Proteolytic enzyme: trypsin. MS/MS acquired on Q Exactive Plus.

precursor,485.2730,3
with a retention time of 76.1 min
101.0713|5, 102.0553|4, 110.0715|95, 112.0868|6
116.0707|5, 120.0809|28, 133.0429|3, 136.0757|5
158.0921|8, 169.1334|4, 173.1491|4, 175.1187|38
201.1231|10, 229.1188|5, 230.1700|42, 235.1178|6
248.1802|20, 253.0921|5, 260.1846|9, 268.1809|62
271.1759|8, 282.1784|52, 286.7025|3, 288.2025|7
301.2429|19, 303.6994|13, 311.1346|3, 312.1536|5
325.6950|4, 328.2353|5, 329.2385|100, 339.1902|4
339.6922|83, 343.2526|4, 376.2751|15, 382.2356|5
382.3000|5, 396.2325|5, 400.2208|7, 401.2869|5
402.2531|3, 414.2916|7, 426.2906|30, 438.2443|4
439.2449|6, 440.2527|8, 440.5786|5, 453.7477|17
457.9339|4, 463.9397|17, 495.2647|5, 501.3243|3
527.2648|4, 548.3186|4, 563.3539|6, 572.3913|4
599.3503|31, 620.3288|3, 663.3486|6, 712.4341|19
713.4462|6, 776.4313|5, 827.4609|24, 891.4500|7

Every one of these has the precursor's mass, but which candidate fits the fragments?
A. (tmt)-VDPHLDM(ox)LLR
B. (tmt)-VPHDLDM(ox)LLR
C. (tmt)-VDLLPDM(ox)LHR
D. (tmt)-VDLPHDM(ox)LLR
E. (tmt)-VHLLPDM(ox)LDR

Answer: B ((tmt)-VPHDLDM(ox)LLR). Number of matched b and y ions: 11 for A, 14 for B, 2 for C, 9 for D and 2 for E.

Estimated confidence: 99%
Matched peaks: 329.2385 b1; 110.0715 imm(H); 339.6922 b4++; 282.1784 b3++; 230.1700 cleaved tag; 175.1187 y1; 599.3503 y5-CH4SO; 426.2906 b2; 827.4609 y7-CH4SO; 712.4341 y6-CH4SO; 301.2429 a1; 453.7477 b6++; 463.9397 parent-CH4SO+++; 201.1231 internal DL-CO; 158.0921 y1-NH3; 271.1759 y2-NH3; 288.2025 y2; 663.3486 y5; 235.1178 internal PH; 563.3539 b3; 112.0868 imm(R-NH3); 401.2869 y3; 229.1188 internal DL; 396.2325 b5++; 776.4313 y6; 253.0921 internal HD; 527.2648 b7++; 548.3186 y4